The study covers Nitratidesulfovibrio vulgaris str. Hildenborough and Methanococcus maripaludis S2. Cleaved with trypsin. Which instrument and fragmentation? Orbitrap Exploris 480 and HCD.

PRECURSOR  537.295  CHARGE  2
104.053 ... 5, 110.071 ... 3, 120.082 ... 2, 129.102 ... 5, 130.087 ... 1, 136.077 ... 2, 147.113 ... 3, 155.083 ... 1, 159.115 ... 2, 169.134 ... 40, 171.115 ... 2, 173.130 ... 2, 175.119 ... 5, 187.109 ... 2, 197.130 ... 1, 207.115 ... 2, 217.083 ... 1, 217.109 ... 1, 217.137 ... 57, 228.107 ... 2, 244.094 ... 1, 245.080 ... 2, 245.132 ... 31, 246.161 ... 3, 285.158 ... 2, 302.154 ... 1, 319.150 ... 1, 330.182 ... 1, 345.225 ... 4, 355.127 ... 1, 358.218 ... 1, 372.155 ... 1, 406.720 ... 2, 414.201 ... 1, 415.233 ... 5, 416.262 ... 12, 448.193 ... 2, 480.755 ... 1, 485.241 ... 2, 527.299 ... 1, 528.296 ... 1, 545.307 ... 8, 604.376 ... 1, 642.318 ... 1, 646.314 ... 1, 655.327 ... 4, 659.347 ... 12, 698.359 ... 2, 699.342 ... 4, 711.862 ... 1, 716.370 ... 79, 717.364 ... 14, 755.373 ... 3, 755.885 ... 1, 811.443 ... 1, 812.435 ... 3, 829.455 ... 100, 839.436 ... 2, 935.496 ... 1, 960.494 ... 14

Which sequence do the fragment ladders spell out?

The precursor has m/z 537.295 and charge 2+, which gives a neutral mass of 1072.575 Da.

The y ladder begins at 19.018 (water plus a proton) and is read from the C-terminus:
y1 175.119: +156.101 = R
y2 246.161: +71.042 = A
y3 345.225: +99.064 = V
y4 416.262: +71.037 = A
y5 545.307: +129.045 = E
y6 659.347: +114.040 = N
y7 716.370: +57.023 = G
y8 829.455: +113.085 = L/I
y9 960.494: +131.039 = M
Delta (MH+ - last y): 113.09 = L/I

From the N-terminus, the b series, with one proton (1.007) as its origin:
b2 245.132: +244.125 = perhaps F + P, or L/I + M (order unknown)
b3 358.218: +113.086 = L/I
b4 415.233: +57.015 = G

It matches LMLGNEAVAR, which is 1072.570 Da by calculation. Note that the steps do not separate L from I.

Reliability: 99%
Fragment assignments:
| m/z | ion |
|---|---|
| 829.455 | y8 |
| 716.370 | y7 |
| 217.137 | a2 |
| 245.132 | b2 |
| 960.494 | y9 |
| 416.262 | y4 |
| 659.347 | y6 |
| 545.307 | y5 |
| 175.119 | y1 |
| 415.233 | b4 |
| 104.053 | Imm-M |
| 699.342 | y7-NH3 |
| 345.225 | y3 |
| 246.161 | y2 |
| 812.435 | y8-NH3 |
| 406.720 | y8-NH3 2+ |
| 171.115 | internal LG |
| 285.158 | internal LGN |
| 698.359 | y7-H2O |
| 244.094 | internal NE |
| 811.443 | y8-H2O |
| 358.218 | b3 |
| 480.755 | y9 2+ |
| 528.296 | parent-H2O 2+ |
| 414.201 | internal LGNE |
| 642.318 | y6-NH3 |
| 302.154 | internal MLG |
| 527.299 | y5-H2O |
| 330.182 | y6 2+ |
| 372.155 | internal GNEA |